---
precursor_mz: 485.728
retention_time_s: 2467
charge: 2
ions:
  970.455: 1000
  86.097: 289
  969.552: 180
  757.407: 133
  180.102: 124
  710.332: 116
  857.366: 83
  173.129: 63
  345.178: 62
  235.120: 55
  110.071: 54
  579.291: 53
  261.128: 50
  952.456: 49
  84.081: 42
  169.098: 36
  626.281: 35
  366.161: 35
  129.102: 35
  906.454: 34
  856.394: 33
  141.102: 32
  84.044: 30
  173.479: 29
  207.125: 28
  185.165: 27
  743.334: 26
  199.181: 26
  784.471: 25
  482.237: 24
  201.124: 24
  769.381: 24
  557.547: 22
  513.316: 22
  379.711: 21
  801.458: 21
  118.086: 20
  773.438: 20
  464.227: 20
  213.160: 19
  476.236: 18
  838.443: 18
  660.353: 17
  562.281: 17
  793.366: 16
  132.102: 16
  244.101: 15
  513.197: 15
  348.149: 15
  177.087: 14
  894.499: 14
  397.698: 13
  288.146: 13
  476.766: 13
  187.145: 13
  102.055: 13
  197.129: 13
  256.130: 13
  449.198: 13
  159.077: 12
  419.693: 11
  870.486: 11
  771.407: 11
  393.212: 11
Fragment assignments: 86.097 = immonium L/I, 110.071 = immonium H, 159.077 = y2-H2O, 177.087 = y2, 197.129 = b2-CH4SO, 256.130 = int PAS, 261.128 = b2, 345.178 = y4, 366.161 = int MPH, 464.227 = y5-H2O, 482.237 = y5, 513.197 = int M[Oxidation]MPH, 562.281 = b5-CH4SO, 579.291 = y6, 626.281 = b5, 710.332 = y7, 793.366 = y8-CH4SO, 857.366 = y8, 970.455 = prec
Call: IM[Oxidation]MPHPASA
Conf.: 0.99
Mods: oxidation on M2
Elemental formula: C41H67N11O12S2
Calculated mass: 969.4412 Da
Cleavages seen: 6 of 8
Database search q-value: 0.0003
Source protein: Mediator of RNA polymerase II transcription subunit 17 (MED17, Q9NVC6)
Residues: 390-398
Residues whose order the peaks leave open: P6-A7, S8-A9

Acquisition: Sample: Homo sapiens. Digestion: none; peptides measured without protease treatment. Spectrometer: Orbitrap Fusion.